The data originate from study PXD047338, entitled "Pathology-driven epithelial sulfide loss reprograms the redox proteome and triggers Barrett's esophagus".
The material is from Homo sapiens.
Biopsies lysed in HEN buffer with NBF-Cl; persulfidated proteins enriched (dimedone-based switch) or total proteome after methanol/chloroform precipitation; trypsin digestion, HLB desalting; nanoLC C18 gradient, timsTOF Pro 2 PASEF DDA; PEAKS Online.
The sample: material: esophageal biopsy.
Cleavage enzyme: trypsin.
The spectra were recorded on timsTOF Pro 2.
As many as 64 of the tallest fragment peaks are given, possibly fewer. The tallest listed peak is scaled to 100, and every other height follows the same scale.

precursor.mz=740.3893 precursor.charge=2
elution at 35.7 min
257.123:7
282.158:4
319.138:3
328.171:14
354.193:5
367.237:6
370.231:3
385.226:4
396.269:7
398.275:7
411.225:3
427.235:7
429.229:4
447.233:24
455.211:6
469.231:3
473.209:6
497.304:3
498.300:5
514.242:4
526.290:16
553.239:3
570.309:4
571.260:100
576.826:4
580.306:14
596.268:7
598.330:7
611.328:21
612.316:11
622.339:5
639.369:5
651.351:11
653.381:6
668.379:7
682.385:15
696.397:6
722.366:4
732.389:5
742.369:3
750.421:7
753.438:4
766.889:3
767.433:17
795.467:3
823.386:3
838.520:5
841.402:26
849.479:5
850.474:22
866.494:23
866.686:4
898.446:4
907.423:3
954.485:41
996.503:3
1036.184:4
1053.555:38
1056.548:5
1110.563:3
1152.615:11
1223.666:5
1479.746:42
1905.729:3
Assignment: AGGAAVVITEPEHTK (high, 90%)
Modifications: none | Molecular formula: C64H106N18O22 | Calculated monoisotopic mass: 1478.7729 Da | Precursor error: -6.0 ppm | Cleavages seen: 6 of 14 | Taxon: Homo sapiens | Observed mass: 1478.764 Da | Order not fixed by the main ion series: A1-A4, T9-E12, H13-K15
Fragment assignments: 954.485 [y8], 1053.555 [y9], 841.402 [y7], 526.290 [b7], 1152.615 [y10], 427.235 [b6], 257.123 [b4], 1223.666 [y11], 498.300 [a7], 576.826 [y10²⁺], 385.226 [y3], 823.386 [y7-H2O], 469.231 [y8-NH3²⁺]